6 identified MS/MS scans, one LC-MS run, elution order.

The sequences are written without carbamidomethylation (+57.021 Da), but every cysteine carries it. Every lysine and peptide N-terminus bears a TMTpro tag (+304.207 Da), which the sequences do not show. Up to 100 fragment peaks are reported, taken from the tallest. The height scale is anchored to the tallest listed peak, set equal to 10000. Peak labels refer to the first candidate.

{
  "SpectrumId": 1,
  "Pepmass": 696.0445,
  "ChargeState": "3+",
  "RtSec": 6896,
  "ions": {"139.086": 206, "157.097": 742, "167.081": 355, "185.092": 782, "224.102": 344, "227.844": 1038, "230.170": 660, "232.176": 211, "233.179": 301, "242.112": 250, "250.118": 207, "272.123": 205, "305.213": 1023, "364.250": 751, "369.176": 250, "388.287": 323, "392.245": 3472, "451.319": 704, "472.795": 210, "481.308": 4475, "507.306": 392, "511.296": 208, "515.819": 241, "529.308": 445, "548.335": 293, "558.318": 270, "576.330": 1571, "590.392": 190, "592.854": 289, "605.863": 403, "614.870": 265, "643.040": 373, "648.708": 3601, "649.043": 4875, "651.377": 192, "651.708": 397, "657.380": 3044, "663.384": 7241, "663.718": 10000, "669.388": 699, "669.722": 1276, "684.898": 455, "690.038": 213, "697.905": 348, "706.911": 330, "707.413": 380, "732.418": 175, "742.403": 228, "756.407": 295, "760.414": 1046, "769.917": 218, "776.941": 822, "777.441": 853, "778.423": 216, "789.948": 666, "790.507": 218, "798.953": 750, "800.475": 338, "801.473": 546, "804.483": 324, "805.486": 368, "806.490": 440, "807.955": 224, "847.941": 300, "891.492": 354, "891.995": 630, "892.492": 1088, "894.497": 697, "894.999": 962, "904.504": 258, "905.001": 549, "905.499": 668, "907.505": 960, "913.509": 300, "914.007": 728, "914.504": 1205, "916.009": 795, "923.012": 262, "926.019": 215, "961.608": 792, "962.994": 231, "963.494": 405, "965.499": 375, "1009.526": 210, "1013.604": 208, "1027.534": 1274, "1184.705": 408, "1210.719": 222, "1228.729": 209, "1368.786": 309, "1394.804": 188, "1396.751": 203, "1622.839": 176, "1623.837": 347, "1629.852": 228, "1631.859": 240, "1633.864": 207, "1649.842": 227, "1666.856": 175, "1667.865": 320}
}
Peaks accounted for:
451.319 → y1 +K
961.608 → y6
481.308 → y6 2+
847.941 → y13 2+
392.245 → b1 +S
576.330 → b3 +PS
760.414 → b5 +PS
590.392 → y2-NH3
790.507 → y4-NH3
472.795 → y6-NH3 2+
515.819 → y7-H3PO4 2+
1228.729 → y9-H3PO4
614.870 → y9-H3PO4 2+
706.911 → y11-H3PO4 2+
798.953 → y13-H3PO4 2+
558.318 → b3-H2O
742.403 → b5-H2O
1027.534 → b8-H3PO4
364.250 → a1
548.335 → a3
732.418 → a5
663.384 → prec-H3PO4 3+
690.038 → prec-H2O 3+
224.102 → internal PGS-H2O
242.112 → internal PGS
272.123 → internal SPS
369.176 → internal PSPS
511.296 → internal PGSLR
305.213 → whole tag
663.718 → prec-H3PO4 3+ isotope
707.413 → y11-H3PO4 2+ isotope
First choice: SPSPSPTS[Phospho]PGSLRK (confidence 0.90)
Calculated monoisotopic mass: 2085.1117 Da
Intensity explained: 48%

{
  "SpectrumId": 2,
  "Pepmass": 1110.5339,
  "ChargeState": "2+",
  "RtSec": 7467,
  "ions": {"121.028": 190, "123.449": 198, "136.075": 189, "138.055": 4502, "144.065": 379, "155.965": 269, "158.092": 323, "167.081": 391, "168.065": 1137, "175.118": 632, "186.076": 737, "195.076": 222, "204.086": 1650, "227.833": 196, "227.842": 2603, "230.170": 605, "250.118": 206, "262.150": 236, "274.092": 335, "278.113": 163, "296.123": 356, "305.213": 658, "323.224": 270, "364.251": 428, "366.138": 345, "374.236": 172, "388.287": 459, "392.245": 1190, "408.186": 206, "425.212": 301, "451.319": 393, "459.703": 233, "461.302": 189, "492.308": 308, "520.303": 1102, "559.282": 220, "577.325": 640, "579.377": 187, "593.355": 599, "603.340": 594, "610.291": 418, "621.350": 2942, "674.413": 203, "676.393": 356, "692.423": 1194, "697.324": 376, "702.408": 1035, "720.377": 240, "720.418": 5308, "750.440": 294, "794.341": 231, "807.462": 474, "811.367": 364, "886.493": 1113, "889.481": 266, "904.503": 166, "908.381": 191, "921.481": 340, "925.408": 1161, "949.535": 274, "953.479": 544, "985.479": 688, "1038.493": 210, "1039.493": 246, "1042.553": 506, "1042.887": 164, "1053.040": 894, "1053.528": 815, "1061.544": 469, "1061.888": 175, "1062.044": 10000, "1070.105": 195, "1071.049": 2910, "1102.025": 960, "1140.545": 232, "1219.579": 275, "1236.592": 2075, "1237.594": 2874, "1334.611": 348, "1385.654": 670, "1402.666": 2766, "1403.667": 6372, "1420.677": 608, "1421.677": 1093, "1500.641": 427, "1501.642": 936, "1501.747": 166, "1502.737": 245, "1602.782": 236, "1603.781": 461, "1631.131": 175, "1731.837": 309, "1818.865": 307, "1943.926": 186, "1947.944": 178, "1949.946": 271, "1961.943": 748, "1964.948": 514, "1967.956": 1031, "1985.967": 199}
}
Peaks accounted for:
175.118 → y1 +R
262.150 → y2 +S
425.212 → y3 +Y
610.291 → y5 +GQ
697.324 → y6 +S
811.367 → y7 +N
925.408 → y8 +N
1038.493 → y9 +I
1236.592 → y11 +PT
1500.641 → y13 +PS[Phospho]
392.245 → b1 +S
520.303 → b2 +Q
621.350 → b3 +T
720.418 → b4 +V
158.092 → y1-NH3
408.186 → y3-NH3
794.341 → y7-NH3
908.381 → y8-NH3
1402.666 → y13-H3PO4
1602.782 → y15-H3PO4
603.340 → b3-H2O
702.408 → b4-H2O
886.493 → b6-H3PO4
364.251 → a1
492.308 → a2
593.355 → a3
692.423 → a4
1061.544 → prec-H3PO4 2+
1102.025 → prec-NH3 2+
136.075 → immonium Y
305.213 → whole tag
1039.493 → y9 isotope
1237.594 → y11 isotope
First choice: SQTVPS[Phospho]PTINNSGQYSR (confidence 0.98)
Calculated monoisotopic mass: 2219.0544 Da
Intensity explained: 38%

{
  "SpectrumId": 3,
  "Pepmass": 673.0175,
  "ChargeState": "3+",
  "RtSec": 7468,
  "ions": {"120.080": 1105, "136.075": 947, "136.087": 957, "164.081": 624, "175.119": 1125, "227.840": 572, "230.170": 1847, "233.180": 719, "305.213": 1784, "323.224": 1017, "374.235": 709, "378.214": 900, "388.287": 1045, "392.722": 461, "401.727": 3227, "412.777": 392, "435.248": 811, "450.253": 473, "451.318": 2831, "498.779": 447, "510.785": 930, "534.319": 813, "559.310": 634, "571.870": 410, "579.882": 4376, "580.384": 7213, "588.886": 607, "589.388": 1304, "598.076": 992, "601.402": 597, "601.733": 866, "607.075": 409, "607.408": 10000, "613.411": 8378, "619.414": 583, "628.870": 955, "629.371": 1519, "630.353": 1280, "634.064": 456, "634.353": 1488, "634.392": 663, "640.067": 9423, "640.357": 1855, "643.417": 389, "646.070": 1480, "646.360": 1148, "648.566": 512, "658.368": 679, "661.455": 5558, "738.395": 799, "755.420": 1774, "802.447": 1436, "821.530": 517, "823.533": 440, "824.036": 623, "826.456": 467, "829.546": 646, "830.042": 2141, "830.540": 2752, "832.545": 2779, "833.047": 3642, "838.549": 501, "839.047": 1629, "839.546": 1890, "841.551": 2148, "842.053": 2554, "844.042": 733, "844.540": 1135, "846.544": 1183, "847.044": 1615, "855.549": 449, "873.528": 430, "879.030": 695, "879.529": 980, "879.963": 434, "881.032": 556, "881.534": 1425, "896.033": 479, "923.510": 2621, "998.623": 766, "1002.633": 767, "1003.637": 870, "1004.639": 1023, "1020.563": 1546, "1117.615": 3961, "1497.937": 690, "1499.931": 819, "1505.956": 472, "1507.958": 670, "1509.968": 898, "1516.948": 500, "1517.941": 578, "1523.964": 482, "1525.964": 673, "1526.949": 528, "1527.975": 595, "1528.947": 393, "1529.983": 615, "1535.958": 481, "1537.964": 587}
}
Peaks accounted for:
175.119 → y1 +R
658.368 → y5
755.420 → y6 +P
378.214 → y6 2+
826.456 → y7 +A
923.510 → y8 +P
1020.563 → y9 +P
510.785 → y9 2+
1117.615 → y10 +P
559.310 → y10 2+
738.395 → y6-NH3
629.371 → b3-NH3
802.447 → b5-H3PO4
401.727 → b5-H3PO4 2+
450.253 → b6-H3PO4 2+
498.779 → b7-H3PO4 2+
640.357 → prec-H3PO4 3+
305.213 → whole tag
First choice: RGQSS[Phospho]PPPAPPICLR (confidence 0.85); else RGQS[Phospho]SPPPAPPICLR (confidence 0.10)
Calculated monoisotopic mass: 2016.0301 Da
Intensity explained: 18%

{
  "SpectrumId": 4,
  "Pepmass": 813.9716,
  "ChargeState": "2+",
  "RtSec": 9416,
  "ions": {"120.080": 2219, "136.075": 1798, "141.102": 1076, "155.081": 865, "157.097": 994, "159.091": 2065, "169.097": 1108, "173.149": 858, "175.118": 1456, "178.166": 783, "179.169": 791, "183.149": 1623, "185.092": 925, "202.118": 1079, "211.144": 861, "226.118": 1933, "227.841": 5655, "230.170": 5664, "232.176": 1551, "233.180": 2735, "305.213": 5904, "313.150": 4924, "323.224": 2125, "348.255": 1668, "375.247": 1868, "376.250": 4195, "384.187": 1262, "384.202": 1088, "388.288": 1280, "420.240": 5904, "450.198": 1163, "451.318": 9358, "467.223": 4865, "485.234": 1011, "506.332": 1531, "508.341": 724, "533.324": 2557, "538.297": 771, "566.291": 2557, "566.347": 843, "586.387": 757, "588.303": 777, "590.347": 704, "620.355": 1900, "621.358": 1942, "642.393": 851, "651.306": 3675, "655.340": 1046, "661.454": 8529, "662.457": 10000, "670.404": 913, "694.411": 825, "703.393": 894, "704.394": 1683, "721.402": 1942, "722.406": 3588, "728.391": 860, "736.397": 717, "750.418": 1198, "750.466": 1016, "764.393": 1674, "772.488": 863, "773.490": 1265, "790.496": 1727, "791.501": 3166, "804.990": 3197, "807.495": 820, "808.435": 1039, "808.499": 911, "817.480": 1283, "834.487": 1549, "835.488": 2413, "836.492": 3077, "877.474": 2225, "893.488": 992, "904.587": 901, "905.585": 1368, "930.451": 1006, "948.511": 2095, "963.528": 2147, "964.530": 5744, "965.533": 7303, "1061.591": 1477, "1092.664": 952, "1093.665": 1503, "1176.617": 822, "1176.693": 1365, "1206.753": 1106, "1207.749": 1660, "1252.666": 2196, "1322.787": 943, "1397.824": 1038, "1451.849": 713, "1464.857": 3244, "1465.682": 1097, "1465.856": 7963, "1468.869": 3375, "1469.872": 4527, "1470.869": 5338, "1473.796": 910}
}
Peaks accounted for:
451.318 → y1 +K
566.347 → y2 +D
750.466 → y4 +AI
376.250 → b1 +A
651.306 → b3 +CD
764.393 → b4 +I
877.474 → b5 +L
948.511 → b6 +A
1061.591 → b7 +I
1176.617 → b8 +D
348.255 → a1
736.397 → a4
305.213 → whole tag
First choice: ACDILAIDK (confidence 0.90)
Calculated monoisotopic mass: 1625.9308 Da
Intensity explained: 16%
Probably mixed in: DLSTIEPLK, charge 2, m/z 812.49; its peaks: b2 533.324, b3 620.355, y3 661.454, b4 721.402, y4 790.496, b5 834.487, b6 963.528

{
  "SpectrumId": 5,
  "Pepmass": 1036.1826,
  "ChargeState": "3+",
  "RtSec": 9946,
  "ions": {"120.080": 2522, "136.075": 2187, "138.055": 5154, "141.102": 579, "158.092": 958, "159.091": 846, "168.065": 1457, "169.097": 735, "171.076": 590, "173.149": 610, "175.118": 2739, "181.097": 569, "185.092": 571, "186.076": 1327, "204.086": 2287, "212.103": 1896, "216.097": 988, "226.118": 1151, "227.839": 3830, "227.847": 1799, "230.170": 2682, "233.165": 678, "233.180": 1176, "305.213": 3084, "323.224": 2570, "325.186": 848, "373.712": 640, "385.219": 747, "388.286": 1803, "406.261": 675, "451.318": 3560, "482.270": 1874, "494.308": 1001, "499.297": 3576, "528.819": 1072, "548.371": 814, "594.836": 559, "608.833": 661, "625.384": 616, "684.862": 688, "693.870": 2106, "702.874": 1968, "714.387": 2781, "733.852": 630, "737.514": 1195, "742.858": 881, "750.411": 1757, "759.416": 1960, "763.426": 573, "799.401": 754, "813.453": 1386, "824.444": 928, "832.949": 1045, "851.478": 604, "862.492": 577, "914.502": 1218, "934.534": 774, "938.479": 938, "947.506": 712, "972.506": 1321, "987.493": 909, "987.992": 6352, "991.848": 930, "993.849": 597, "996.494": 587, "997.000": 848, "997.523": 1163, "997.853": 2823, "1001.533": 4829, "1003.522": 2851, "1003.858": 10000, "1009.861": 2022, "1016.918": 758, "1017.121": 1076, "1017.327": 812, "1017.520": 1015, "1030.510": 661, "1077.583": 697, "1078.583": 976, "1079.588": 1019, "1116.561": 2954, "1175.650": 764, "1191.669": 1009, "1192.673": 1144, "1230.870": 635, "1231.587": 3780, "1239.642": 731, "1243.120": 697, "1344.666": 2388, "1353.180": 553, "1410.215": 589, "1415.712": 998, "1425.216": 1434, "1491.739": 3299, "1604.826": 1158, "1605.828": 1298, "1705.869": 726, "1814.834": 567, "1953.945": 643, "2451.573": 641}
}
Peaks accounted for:
175.118 → y1 +R
499.297 → y4 +PNL
714.387 → y6 +SQ
813.453 → y7 +V
914.502 → y8 +T
1001.533 → y9 +S
1116.561 → y10 +D
1231.587 → y11 +D
1344.666 → y12 +L
1491.739 → y13 +F
1604.826 → y14 +I
1705.869 → y15 +T
737.514 → b1 +K
494.308 → b3 2+ +YS
938.479 → b10 2+
158.092 → y1-NH3
385.219 → y3-NH3
482.270 → y4-NH3
528.819 → b4-H3PO4 2+
608.833 → b5-H3PO4 2+
702.874 → b7-H3PO4 2+
742.858 → b7-H2O 2+
759.416 → b8-H3PO4 2+
799.401 → b8-H2O 2+
832.949 → b9-H3PO4 2+
1003.522 → prec-H3PO4 3+
1030.510 → prec-NH3 3+
325.186 → internal PNL
120.080 → immonium F
136.075 → immonium Y
305.213 → whole tag
1605.828 → y14 isotope
First choice: KYSS[Phospho]CSTIFLDDSTVSQPNLR (confidence 0.85); else KYS[Phospho]SCSTIFLDDSTVSQPNLR (confidence 0.10)
Calculated monoisotopic mass: 3105.5339 Da
Intensity explained: 39%

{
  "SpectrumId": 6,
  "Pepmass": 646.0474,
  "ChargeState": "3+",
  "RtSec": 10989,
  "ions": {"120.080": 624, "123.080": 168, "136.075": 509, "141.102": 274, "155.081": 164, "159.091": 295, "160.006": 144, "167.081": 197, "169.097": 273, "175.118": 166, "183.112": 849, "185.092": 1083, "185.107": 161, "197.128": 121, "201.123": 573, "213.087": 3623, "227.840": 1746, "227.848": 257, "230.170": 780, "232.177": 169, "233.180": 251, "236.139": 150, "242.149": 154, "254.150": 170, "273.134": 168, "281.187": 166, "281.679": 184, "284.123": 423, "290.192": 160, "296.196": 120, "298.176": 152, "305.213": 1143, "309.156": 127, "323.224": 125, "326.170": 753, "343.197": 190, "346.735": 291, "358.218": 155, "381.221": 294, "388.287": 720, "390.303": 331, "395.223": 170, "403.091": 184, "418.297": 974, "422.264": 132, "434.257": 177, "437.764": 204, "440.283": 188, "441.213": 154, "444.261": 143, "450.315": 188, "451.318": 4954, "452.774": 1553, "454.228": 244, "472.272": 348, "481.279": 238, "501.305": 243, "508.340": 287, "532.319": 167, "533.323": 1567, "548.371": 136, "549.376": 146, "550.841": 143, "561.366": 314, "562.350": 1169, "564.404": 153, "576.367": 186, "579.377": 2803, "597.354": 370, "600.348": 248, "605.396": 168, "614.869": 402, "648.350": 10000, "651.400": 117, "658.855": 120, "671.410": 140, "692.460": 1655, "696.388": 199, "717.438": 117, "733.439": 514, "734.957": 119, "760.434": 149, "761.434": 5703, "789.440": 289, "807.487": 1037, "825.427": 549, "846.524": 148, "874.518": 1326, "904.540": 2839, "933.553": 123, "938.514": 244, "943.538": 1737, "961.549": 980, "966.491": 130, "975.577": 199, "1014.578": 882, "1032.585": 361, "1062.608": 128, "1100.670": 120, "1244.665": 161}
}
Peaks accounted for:
451.318 → y1 +K
579.377 → y2 +Q
290.192 → y2 2+
692.460 → y3 +L
346.735 → y3 2+
807.487 → y4 +D
904.540 → y5 +P
452.774 → y5 2+
975.577 → y6 +A
1062.608 → y7 +S
418.297 → b1 +I
533.323 → b2 +D
648.350 → b3 +D
761.434 → b4 +I
874.518 → b5 +L
961.549 → b6 +S
1032.585 → b7 +A
1244.665 → b9 +PD
561.366 → y2-H2O
562.350 → y2-NH3
281.679 → y2-NH3 2+
444.261 → y5-NH3 2+
943.538 → b6-H2O
1014.578 → b7-H2O
390.303 → a1
733.439 → a4
846.524 → a5
933.553 → a6
141.102 → internal AP-CO
169.097 → internal AP
183.112 → internal LS-H2O
185.092 → internal PD-CO
201.123 → internal LS
213.087 → internal PD
242.149 → internal LQ
284.123 → internal APD
326.170 → internal PDL
454.228 → internal PDLQ
305.213 → whole tag
First choice: IDDILSAPDLQK (confidence 0.99)
Calculated monoisotopic mass: 1935.1174 Da
Intensity explained: 77%

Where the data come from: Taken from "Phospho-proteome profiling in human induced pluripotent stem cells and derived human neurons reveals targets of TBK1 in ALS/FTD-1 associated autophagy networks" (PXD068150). The sample originates from Homo sapiens. Digestion enzyme: trypsin. Spectra were acquired by HCD fragmentation.